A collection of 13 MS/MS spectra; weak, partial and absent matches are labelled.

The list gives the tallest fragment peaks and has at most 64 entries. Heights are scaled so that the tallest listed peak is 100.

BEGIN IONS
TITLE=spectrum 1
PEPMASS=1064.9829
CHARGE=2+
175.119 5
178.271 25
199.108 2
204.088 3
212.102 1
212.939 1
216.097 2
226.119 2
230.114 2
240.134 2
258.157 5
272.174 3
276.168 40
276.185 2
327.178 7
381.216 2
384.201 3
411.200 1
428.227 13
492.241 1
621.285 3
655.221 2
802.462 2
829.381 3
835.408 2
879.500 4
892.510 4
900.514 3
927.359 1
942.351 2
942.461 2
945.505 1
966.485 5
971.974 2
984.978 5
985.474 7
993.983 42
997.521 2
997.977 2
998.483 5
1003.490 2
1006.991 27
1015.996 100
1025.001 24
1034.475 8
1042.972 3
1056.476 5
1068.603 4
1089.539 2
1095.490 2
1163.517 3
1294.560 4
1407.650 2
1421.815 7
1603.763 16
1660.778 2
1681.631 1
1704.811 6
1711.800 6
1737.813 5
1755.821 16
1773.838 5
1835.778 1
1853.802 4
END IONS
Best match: RTS(ph)TPVIMEGVQEETDTR
Certainty: 0.80
Other possibilities: RTST(ph)PVIMEGVQEETDTR, probability 0.15; RT(ph)STPVIMEGVQEETDTR, probability 0.05
Observed mass: 2127.951 Da
Peak labels, assuming the first: 175.119 y(1); 199.108 internal TP; 258.157 b(2); 276.168 y(2); 327.178 b(3)-H3PO4; 428.227 b(4)-H3PO4; 492.241 y(4); 621.285 y(5); 835.408 b(7); 997.521 b(9)-H3PO4; 1015.996 precursor-H3PO4++; 1034.475 y(9); 1056.476 precursor-NH3++; 1095.490 b(9); 1163.517 y(10); 1294.560 y(11); 1407.650 y(12); 1603.763 y(14); 1704.811 y(15); 1755.821 b(16)-H3PO4; 1773.838 y(16)-H3PO4; 1835.778 b(16)-H2O; 1853.802 b(16)

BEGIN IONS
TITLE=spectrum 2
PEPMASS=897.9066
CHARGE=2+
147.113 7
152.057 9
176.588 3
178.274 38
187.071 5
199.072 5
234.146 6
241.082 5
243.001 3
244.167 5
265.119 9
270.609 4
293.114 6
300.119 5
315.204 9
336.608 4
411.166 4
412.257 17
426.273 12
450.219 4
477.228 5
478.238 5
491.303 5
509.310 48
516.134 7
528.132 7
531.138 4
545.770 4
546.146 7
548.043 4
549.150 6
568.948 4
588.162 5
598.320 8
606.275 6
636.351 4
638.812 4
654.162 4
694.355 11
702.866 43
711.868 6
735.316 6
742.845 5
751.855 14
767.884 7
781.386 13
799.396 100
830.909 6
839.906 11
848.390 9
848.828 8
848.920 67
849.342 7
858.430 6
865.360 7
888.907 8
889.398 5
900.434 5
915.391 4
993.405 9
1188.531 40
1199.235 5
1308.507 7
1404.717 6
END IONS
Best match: not identified
Observed mass: 1793.799 Da

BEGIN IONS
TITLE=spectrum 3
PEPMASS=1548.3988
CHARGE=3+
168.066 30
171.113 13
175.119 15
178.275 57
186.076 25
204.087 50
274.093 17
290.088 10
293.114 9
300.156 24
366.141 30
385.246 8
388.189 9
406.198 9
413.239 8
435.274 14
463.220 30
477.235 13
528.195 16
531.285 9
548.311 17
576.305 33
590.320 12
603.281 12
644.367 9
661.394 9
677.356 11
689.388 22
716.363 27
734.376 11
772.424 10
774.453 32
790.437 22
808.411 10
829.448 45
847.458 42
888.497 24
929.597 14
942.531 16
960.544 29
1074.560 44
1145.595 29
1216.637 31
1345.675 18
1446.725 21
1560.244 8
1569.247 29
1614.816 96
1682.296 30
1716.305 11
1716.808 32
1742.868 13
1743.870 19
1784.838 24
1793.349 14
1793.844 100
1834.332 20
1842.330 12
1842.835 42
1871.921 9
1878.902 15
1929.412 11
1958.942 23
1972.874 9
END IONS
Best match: AVEYLLTGIPGS(ph)PEPEHGSVQESQVSEQPATEAAGENPLEFLR
Certainty: 0.55
Other possibilities: AVEYLLTGIPGSPEPEHGSVQES(ph)QVSEQPATEAAGENPLEFLR, probability 0.20; AVEYLLTGIPGSPEPEHGS(ph)VQESQVSEQPATEAAGENPLEFLR, probability 0.20
Observed mass: 4642.175 Da
Peak labels, assuming the first: 171.113 b(2); 175.119 y(1); 293.114 internal EY; 300.156 b(3); 385.246 internal LLTG; 388.189 internal EYL-H2O; 406.198 internal EYL; 435.274 y(3); 463.220 b(4); 548.311 a(5); 576.305 b(5); 661.394 a(6); 689.388 b(6); 772.424 b(7)-H2O; 774.453 y(6); 790.437 b(7); 829.448 b(8)-H2O; 847.458 b(8); 888.497 y(7); 942.531 b(9)-H2O; 960.544 b(9); 1074.560 y(9); 1145.595 y(10); 1216.637 y(11); 1345.675 y(12); 1446.725 y(13); 1560.244 y(29)-NH3++; 1614.816 y(15); 1716.305 y(32)-H3PO4++; 1716.808 y(32)-H3PO4++ isotope; 1742.868 y(16); 1743.870 y(16) isotope; 1793.349 y(34)-H3PO4++; 1842.330 y(34)++; 1842.835 y(34)++ isotope; 1871.921 y(17); 1958.942 y(18)

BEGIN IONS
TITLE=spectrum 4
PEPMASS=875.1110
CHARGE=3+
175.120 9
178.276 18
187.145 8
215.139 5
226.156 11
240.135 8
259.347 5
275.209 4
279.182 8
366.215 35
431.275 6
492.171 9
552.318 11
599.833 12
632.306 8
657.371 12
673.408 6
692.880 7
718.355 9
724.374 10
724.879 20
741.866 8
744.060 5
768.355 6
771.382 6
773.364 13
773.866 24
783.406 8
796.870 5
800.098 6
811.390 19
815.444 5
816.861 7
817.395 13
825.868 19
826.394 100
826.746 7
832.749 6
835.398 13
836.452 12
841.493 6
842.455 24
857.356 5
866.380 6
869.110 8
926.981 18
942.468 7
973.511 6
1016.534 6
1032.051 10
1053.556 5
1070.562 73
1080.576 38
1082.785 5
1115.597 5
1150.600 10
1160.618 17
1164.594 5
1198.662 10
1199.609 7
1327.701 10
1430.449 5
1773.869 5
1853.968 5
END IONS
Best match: no peptide assigned
Observed mass: 2622.311 Da

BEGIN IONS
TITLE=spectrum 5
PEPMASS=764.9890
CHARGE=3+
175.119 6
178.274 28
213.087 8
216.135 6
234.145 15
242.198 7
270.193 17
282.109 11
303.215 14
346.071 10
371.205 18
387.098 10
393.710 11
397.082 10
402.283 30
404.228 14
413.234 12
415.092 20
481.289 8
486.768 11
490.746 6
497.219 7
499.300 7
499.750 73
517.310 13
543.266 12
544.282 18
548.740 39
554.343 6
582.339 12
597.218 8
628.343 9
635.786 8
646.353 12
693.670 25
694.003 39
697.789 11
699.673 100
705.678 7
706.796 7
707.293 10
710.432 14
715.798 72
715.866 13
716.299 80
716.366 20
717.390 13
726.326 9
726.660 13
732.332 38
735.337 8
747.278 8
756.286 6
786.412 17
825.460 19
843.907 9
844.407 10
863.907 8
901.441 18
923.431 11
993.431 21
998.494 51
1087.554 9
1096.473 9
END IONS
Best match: RIPNTKDFDS(ph)S(ph)EDEKHSK
Certainty: 0.99
Modified residues: phosphorylation on S10 and phosphorylation on S11; Elemental formula: C89H143N27O40P2; Share of listed intensity explained: 21%; Observed mass: 2291.945 Da
Peak labels: 175.119 b(3)-H2O++; 216.135 y(2)-H2O; 234.145 y(2); 242.198 a(2); 270.193 b(2); 371.205 y(3); 404.228 b(7)-H2O++; 413.234 b(7)++; 481.289 b(4); 486.768 b(8)++; 499.300 y(4); 544.282 b(9)++; 554.343 a(5); 582.339 b(5); 628.343 y(5); 710.432 b(6); 732.332 precursor-H3PO4+++; 825.460 b(7); 1087.554 b(9)

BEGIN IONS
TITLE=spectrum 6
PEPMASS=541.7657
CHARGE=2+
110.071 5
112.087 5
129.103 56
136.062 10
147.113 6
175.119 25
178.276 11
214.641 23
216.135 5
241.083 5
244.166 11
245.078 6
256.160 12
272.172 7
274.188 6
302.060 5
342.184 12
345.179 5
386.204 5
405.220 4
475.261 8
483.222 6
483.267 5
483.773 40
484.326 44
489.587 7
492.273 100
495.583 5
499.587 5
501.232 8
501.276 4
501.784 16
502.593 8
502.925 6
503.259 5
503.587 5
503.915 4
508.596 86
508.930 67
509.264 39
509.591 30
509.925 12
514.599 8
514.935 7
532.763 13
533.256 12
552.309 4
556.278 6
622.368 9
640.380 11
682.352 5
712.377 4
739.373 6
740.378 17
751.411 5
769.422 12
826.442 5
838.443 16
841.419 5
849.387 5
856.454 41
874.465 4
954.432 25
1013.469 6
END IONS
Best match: KSESS(ph)PIVR
Certainty: 0.70
Other possibilities: KSES(ph)SPIVR, probability 0.30
Observed mass: 1081.517 Da
Peak labels, assuming the first: 112.087 immonium R-NH3; 175.119 y(1); 216.135 b(2); 274.188 y(2); 345.179 b(3); 484.326 y(4); 501.232 b(5)-H3PO4; 532.763 precursor-H2O++; 533.256 precursor-NH3++; 640.380 y(6)-H3PO4; 769.422 y(7)-H3PO4; 849.387 y(7)-H2O; 856.454 y(8)-H3PO4; 954.432 y(8)

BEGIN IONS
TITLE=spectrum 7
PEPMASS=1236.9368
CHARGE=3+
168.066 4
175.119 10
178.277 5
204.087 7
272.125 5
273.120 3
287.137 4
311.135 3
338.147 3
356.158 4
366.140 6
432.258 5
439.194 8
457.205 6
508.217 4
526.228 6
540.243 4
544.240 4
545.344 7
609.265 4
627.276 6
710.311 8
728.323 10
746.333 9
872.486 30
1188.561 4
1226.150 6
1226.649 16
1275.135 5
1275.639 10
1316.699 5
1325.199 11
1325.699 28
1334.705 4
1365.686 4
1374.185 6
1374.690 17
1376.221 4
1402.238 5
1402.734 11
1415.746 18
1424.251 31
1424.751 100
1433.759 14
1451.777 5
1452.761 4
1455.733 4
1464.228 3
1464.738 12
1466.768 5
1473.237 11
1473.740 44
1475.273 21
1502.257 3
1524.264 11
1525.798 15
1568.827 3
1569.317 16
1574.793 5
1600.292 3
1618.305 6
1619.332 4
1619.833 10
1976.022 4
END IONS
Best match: unknown
Observed mass: 3707.789 Da

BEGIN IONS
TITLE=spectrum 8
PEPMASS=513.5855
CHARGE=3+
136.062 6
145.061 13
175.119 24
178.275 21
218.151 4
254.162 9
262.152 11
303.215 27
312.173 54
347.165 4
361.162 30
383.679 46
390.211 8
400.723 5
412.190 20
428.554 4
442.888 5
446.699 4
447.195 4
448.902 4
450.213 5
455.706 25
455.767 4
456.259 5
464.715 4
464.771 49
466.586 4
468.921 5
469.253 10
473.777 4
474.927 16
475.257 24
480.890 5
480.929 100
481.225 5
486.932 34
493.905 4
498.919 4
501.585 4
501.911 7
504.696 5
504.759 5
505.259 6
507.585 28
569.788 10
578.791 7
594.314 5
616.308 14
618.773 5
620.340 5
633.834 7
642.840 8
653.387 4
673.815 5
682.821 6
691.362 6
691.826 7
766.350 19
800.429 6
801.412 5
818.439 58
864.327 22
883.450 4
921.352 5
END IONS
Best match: RPSGRS(ph)PTSTEKR
Certainty: 0.98
Modified residues: phosphorylation on S6; Elemental formula: C58H104N23O24P; Share of listed intensity explained: 48%; Observed mass: 1537.735 Da
Peak labels: 145.061 internal SG; 175.119 y(1); 254.162 b(2); 303.215 y(2); 312.173 b(6)-H3PO4++; 361.162 b(6)++; 480.929 precursor-H3PO4+++; 505.259 b(10)-H3PO4++; 507.585 precursor-H2O+++; 569.788 b(11)-H3PO4++; 594.314 y(11)-H3PO4++; 618.773 b(11)++; 620.340 y(5); 633.834 b(12)-H3PO4++; 642.840 y(12)-H3PO4++; 673.815 b(12)-H2O++; 682.821 b(12)++; 691.826 y(12)++; 800.429 y(7)-H2O; 801.412 y(7)-NH3; 818.439 y(7)

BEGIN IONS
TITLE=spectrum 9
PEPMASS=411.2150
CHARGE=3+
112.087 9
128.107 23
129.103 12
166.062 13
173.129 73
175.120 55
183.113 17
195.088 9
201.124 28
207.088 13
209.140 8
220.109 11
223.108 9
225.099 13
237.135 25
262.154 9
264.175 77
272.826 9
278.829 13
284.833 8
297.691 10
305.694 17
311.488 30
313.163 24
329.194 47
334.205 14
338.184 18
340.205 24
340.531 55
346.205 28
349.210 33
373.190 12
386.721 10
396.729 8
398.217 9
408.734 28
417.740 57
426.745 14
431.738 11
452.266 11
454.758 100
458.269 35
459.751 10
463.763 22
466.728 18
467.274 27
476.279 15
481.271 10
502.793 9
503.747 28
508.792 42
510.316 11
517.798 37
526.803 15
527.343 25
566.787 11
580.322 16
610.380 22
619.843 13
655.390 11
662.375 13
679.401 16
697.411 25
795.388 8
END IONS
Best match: VTVHST(ph)PVRR
Certainty: 0.95
Modified residues: phosphorylation on T6; Elemental formula: C49H87N18O17P; Share of listed intensity explained: 42%; Observed mass: 1230.623 Da
Peak labels: 112.087 immonium R-NH3; 173.129 a(2); 175.120 y(1); 183.113 b(2)-H2O; 201.124 b(2); 264.175 y(4)++; 305.694 y(5)-H3PO4++; 311.488 y(7)+++; 338.184 internal TVH; 349.210 y(6)-H3PO4++; 417.740 y(7)-H3PO4++; 466.728 y(7)++; 467.274 y(8)-H3PO4++; 510.316 y(4)-NH3; 517.798 y(9)-H3PO4++; 527.343 y(4); 566.787 y(9)++; 610.380 y(5)-H3PO4; 697.411 y(6)-H3PO4; 795.388 y(6)

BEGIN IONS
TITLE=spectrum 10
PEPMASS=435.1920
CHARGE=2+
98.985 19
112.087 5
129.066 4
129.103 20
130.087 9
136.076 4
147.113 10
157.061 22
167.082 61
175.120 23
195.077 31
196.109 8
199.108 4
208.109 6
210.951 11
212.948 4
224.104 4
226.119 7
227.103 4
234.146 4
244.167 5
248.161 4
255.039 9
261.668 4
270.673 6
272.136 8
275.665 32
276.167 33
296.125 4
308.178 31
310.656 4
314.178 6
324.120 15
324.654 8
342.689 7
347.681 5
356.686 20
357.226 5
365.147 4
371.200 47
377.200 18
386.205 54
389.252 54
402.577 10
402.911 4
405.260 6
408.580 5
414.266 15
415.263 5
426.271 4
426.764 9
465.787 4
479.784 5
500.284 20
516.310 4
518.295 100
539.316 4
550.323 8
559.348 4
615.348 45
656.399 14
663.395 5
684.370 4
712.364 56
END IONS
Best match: SS(ph)PELTR
Certainty: 0.95
Other possibilities: S(ph)SPELTR, probability 0.05
Modified residues: phosphorylation on S2; Elemental formula: C32H57N10O16P; Share of listed intensity explained: 43%; Observed mass: 868.369 Da
Peak labels, assuming the first: 112.087 immonium R-NH3; 157.061 b(2)-H3PO4; 175.120 y(1); 199.108 internal PE-CO; 227.103 internal PE; 255.039 b(2); 276.167 y(2); 308.178 y(5)++; 342.689 y(6)-H3PO4++; 386.205 precursor-H3PO4++; 389.252 y(3); 500.284 y(4)-H2O; 518.295 y(4); 615.348 y(5); 684.370 y(6)-H3PO4

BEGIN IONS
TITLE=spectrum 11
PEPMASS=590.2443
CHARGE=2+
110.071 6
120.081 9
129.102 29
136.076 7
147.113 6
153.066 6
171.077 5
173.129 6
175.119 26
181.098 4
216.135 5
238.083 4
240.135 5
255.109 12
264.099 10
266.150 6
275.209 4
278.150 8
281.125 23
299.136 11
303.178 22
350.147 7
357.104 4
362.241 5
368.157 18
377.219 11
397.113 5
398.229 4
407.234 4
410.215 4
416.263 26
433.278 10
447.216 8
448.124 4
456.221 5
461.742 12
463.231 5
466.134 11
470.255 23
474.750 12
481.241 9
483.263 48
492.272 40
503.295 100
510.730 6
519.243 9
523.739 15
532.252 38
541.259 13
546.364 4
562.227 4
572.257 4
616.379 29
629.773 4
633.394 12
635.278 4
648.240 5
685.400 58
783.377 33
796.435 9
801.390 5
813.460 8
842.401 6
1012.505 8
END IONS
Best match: S(ph)TQS(ph)LSLQR
Certainty: 0.80
Other possibilities: ST(ph)QS(ph)LSLQR, probability 0.20
Observed mass: 1178.474 Da
Peak labels, assuming the first: 171.077 b(2)-H3PO4; 175.119 y(1); 299.136 b(3)-H3PO4; 303.178 y(2); 397.113 b(3); 407.234 y(7)-H3PO4++; 416.263 y(3); 447.216 y(7)-H2O++; 456.221 y(7)++; 466.134 b(4)-H3PO4; 503.295 y(4); 541.259 precursor-H3PO4++; 616.379 y(5); 685.400 y(6)-H3PO4; 783.377 y(6); 813.460 y(7)-H3PO4

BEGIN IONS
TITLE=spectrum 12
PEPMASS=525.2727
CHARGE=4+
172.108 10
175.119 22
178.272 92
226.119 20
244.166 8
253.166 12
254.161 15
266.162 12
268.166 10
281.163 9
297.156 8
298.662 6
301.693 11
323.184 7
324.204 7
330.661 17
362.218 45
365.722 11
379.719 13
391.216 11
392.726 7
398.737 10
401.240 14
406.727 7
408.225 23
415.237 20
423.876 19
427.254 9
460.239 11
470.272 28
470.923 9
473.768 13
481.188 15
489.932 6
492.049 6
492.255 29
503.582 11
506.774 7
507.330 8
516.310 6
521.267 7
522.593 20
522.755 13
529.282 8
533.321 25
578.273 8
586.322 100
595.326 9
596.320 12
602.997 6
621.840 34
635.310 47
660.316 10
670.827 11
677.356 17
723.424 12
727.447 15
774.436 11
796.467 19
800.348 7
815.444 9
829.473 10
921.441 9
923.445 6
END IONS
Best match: no confident match
Observed mass: 2097.062 Da

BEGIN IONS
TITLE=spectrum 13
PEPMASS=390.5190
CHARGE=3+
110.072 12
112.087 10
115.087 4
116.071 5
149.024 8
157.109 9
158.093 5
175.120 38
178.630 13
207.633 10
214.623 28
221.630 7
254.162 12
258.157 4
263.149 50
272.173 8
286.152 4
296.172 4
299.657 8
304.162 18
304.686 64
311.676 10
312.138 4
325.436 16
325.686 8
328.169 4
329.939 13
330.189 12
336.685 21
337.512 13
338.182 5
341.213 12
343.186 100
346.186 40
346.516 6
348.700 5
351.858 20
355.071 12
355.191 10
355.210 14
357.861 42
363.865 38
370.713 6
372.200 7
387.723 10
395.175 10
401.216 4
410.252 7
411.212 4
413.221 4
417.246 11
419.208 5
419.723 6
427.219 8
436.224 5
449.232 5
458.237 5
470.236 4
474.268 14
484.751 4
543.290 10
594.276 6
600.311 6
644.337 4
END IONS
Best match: RRDTS(ph)GLER
Certainty: 0.85
Other possibilities: RRDT(ph)SGLER, probability 0.10
Modified residues: phosphorylation on S5; Elemental formula: C42H77N18O19P; Share of listed intensity explained: 25%; Observed mass: 1168.535 Da
Peak labels, assuming the first: 112.087 immonium R-NH3; 157.109 b(2)++; 158.093 y(1)-NH3; 175.120 y(1); 214.623 b(3)++; 286.152 y(2)-H2O; 299.657 b(5)-H3PO4++; 304.162 y(2); 328.169 b(6)-H3PO4++; 357.861 precursor-H3PO4+++; 411.212 b(3)-NH3; 417.246 y(3); 449.232 b(8)-H3PO4++; 458.237 y(8)-H3PO4++; 474.268 y(4); 543.290 y(5)-H3PO4; 644.337 y(6)-H3PO4

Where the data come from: The study's record names Saccharomyces cerevisiae and Homo sapiens. Acquisition was done on Orbitrap Fusion Lumos.